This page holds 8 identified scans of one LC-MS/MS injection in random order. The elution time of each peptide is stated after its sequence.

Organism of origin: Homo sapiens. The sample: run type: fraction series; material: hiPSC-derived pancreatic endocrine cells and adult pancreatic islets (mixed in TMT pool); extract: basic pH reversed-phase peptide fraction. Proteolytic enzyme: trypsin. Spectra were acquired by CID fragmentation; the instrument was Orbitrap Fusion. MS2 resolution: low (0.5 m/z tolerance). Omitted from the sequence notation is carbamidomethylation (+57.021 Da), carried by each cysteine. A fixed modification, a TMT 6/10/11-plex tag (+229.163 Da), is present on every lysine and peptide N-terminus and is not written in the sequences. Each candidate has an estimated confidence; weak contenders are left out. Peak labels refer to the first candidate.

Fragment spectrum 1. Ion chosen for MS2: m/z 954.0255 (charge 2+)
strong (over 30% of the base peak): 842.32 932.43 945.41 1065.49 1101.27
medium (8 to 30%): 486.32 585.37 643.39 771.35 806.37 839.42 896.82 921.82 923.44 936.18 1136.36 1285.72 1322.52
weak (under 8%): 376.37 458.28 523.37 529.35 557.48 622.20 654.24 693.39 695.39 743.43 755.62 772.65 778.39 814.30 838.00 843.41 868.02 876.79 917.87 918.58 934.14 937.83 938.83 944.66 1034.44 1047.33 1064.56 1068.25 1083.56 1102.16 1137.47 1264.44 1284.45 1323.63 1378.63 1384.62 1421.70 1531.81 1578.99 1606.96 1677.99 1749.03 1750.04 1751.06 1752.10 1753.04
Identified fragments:
376.37: y1+
458.28: a3+
486.32: b3+
523.37: y2+
585.37: b4+
695.39: y4+
743.43: a5+
771.35: b5+
814.30: a6+
839.42: y6+
842.32: b6+
843.41: b6+ 13C
945.41: precursor-H2O++
1065.49: y8+
1136.36: y9+
1137.47: y9+ 13C
1285.72: a11+
1322.52: y10+
1323.63: y10+ 13C
1384.62: b12+
1421.70: y11+
1606.96: y13+
Best candidate: AGQVWAPEGSTAFK - high
Retention time: 88.4 min

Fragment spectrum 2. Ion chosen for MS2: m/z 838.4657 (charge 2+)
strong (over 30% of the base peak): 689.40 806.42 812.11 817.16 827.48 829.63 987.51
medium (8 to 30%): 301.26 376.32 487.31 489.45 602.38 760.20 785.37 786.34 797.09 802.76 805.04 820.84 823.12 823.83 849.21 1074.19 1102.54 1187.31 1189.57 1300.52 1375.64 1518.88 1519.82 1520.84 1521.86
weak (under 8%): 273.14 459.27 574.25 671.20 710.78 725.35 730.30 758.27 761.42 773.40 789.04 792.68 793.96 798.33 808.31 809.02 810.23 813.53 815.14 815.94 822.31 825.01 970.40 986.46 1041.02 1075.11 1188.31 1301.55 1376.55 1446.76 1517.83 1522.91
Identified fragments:
273.14: a1+
301.26: b1+
376.32: y1+
459.27: a2+
487.31: b2+
489.45: y2+
574.25: b3+
602.38: y3+
671.20: b4-H2O+
689.40: b4+
730.30: y4+
827.48: y5+
829.63: precursor-H2O++
849.21: b5+
970.40: y6-NH3+
987.51: y6+
1074.19: b7+
1075.11: b7+ 13C
1102.54: y7+
1187.31: b8+
1188.31: b8+ 13C
1189.57: y8+
1300.52: b9+
1301.55: b9+ 13C
1375.64: y9+
1376.55: y9+ 13C
Best candidate: AWSDCPQIIK - high
Retention time: 84.9 min

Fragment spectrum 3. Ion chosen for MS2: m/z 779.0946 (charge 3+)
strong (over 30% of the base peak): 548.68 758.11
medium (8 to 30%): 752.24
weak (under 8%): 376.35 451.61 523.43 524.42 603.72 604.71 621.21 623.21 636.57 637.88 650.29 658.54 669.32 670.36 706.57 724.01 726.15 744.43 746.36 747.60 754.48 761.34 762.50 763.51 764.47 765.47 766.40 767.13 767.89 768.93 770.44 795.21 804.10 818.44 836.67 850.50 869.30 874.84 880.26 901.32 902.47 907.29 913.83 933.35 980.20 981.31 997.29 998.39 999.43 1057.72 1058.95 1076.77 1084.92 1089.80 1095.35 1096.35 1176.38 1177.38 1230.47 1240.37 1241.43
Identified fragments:
376.35: y1+
523.43: y2+
524.42: y2+ 13C
548.68: y7++
623.21: b3+
752.24: b4-H2O+
764.47: y4+
770.44: b4+
850.50: b12++
Best candidate: M(ox)VFFVQNEPPHQIFK - high
Retention time: 123.8 min

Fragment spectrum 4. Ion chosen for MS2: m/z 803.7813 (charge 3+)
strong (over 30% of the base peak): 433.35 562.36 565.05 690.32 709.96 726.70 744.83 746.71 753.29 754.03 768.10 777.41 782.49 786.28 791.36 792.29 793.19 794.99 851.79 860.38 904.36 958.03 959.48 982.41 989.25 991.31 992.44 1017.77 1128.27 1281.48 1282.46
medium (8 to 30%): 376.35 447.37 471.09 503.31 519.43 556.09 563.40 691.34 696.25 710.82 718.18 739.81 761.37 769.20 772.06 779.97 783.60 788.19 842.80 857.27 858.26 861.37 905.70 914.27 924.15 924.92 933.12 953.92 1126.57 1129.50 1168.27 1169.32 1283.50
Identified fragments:
433.35: y2+
562.36: y3+
563.40: y3+ 13C
565.05: y8++
690.32: y4+
691.34: y4+ 13C
709.96: b10++
726.70: y11++
753.29: b11++
777.41: y12++
791.36: y5+
792.29: y5+ 13C
857.27: b5+
858.26: b5+ 13C
860.38: b13++
904.36: y6+
905.70: y14++
924.92: b14++
953.92: y15++
989.25: b15++
991.31: y7+
992.44: y7+ 13C
1017.77: b16++
1128.27: y8+
1168.27: b8+
1169.32: b8+ 13C
1281.48: b9+
1282.46: b9+ 13C
Best candidate: ICPQETPLLHSLTQEGK - high
Retention time: 120.2 min

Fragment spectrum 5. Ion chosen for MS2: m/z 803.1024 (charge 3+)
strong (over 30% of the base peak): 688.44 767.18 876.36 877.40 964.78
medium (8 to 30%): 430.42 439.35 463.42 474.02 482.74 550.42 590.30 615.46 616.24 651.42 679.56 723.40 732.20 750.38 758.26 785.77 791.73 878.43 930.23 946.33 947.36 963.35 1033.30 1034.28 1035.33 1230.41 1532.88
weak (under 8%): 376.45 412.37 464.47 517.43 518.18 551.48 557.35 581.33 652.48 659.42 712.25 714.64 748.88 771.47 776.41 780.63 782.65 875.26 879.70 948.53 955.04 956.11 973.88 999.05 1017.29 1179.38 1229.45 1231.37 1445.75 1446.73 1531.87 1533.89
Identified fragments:
463.42: y2+
550.42: y3+
551.48: y3+ 13C
590.30: y9++
615.46: b10++
651.42: y4+
652.48: y4+ 13C
712.25: b5+
767.18: y13++
875.26: b6+
876.36: y6+
946.33: b7+ or y7-NH3+
963.35: y7+
1033.30: b8+ or y18++
1229.45: b10+
1532.88: y13+
1533.89: y13+ 13C
Best candidate: LSPQGYASPVSQSPQTSSK - high
Retention time: 58.1 min

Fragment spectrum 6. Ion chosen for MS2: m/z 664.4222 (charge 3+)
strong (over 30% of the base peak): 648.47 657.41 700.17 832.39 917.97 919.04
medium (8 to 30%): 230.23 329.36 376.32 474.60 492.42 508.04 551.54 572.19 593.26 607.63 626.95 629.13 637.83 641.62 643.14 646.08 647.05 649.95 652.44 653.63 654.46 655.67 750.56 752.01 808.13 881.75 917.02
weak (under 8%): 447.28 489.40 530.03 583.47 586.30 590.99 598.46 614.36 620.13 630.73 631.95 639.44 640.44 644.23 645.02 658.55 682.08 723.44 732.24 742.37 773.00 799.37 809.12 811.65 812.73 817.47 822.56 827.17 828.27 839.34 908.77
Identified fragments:
329.36: b1+ or y4++
376.32: y1+
447.28: y2+
489.40: b7++
492.42: b2+
508.04: y5++
551.54: y6++
593.26: b3+
639.44: y4-H2O+
640.44: y4-NH3+
657.41: y4+
700.17: y9++
750.56: y10++
773.00: b10++
832.39: y11++
Best candidate: VYTPSISKPLAK - high
Retention time: 90.3 min

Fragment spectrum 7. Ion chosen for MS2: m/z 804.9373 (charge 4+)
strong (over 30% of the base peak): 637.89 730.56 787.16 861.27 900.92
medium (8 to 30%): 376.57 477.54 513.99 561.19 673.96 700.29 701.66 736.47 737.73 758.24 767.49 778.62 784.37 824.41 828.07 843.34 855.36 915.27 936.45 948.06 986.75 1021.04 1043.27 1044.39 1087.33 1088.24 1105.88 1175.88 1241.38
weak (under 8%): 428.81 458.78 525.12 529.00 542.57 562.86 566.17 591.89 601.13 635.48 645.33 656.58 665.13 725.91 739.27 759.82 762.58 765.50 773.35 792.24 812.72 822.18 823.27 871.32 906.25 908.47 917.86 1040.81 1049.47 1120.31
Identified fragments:
525.12: b3-NH3+
673.96: b10++
700.29: b11-H2O++
787.16: b5+
824.41: y5+
900.92: y12++
908.47: b15++
915.27: b6+
936.45: y13++
948.06: b22+++
986.75: y14++
1043.27: b7+
1044.39: y15++
1087.33: y16++
Best candidate: VVNMNQQSDTADLLGGYKPVDHK - high
Retention time: 109.5 min

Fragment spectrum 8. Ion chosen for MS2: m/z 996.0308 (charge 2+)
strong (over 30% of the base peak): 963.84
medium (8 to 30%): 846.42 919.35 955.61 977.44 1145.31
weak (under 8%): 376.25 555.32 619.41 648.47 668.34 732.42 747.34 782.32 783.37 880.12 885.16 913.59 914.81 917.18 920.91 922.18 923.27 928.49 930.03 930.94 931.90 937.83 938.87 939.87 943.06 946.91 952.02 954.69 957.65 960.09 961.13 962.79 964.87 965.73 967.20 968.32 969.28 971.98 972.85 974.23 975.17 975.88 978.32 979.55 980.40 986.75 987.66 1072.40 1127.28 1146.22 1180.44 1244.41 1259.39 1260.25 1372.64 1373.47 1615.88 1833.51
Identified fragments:
376.25: y1+
648.47: y4+
732.42: b4+
747.34: y5+
846.42: b5+
919.35: y7+
1072.40: b7+
1145.31: y9+
1146.22: y9+ 13C
1244.41: b9+
1259.39: y10+
1260.25: y10+ 13C
1372.64: y11+
1373.47: y11+ 13C
Best candidate: EM(ox)ILNPEGDVNSAK - high
Retention time: 63.8 min